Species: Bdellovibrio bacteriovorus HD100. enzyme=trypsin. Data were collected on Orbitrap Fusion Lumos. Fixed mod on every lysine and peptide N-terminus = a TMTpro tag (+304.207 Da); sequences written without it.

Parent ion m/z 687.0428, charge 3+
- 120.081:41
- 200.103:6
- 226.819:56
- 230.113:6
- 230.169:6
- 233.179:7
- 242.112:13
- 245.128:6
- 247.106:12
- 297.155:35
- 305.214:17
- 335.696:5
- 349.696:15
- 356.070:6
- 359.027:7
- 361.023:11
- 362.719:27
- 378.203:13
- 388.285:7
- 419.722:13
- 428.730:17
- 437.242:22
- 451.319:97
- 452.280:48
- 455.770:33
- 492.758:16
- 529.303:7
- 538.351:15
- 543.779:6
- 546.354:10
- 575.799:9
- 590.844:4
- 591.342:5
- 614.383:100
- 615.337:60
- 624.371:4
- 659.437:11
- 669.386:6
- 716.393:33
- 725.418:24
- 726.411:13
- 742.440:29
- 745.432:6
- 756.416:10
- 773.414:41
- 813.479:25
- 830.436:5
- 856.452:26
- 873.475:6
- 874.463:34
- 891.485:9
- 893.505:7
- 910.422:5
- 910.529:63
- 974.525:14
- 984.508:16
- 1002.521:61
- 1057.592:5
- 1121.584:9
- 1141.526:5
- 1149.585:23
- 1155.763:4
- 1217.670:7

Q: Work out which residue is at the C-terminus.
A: Residue: lysine (K).

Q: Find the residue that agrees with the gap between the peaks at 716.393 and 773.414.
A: Here the gap is 57.021, a match for glycine (G) with its residue mass of 57.021.

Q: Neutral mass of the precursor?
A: 2058.107 Da, from (m/z − 1.00728) × 3.

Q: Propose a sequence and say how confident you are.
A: FYTGTQFPAQYK, probability 99%

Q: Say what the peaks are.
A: {"immonium F": 120.081, "internal-AQ": 200.103, "internal-TQ": 230.113, "internal-FP": 245.128, "internal-PAQ": 297.155, "intact tag": 305.214, "y1": 451.319, "b1": 452.280, "y5++": 455.770, "y6++": 529.303, "y2": 614.383, "b3": 716.393, "y3-NH3": 725.418, "y3": 742.440, "b4": 773.414, "y4": 813.479, "b5-H2O": 856.452, "b5": 874.463, "y5-NH3": 893.505, "y5": 910.529, "a6": 974.525, "b6-H2O": 984.508, "b6": 1002.521, "y6": 1057.592, "b7": 1149.585}

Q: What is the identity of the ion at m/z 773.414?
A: The peak at m/z 773.414 is the ion b4, which here means the first 4 residues (FYTG), charge 1+.

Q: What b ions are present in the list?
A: b1, b3, b4, b5, b6 and b7.

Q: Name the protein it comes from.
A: L-sorbosone dehydrogenase (sndH, Q6MP75), residues 266 to 277.